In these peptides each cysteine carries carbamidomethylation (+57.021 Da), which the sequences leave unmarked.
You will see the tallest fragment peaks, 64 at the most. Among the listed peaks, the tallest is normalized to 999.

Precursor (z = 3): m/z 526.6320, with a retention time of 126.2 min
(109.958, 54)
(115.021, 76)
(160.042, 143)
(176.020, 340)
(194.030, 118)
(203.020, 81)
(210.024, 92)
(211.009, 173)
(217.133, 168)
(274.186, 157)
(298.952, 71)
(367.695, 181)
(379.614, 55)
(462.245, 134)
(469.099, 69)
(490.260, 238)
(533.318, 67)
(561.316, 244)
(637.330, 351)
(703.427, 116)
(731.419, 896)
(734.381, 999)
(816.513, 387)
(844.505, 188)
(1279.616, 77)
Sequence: RASFVLGIPFSEVR
Reliability: near certain, 99%
Next best: none
Calculated mass: 1576.8726 Da
Precursor error: +1.0 ppm
Cleavages seen: 7 of 13
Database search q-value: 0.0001
Observed mass: 1576.874 Da
Residues the ladder does not order: R1-F4, L6-G7, S11-E12, V13-R14
Matched peaks: 274.19 y2, 490.26 y4, 637.33 y5, 734.38 y6, 367.70 y6^2+, 462.25 b4, 561.32 b5, 731.42 b7, 844.51 b8, 533.32 a5, 703.43 a7, 816.51 a8

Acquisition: The study covers Leishmania tarentolae and Trypanosoma cruzi cruzi. The protein sample was treated with trypsin for digestion. Acquired on Q Exactive.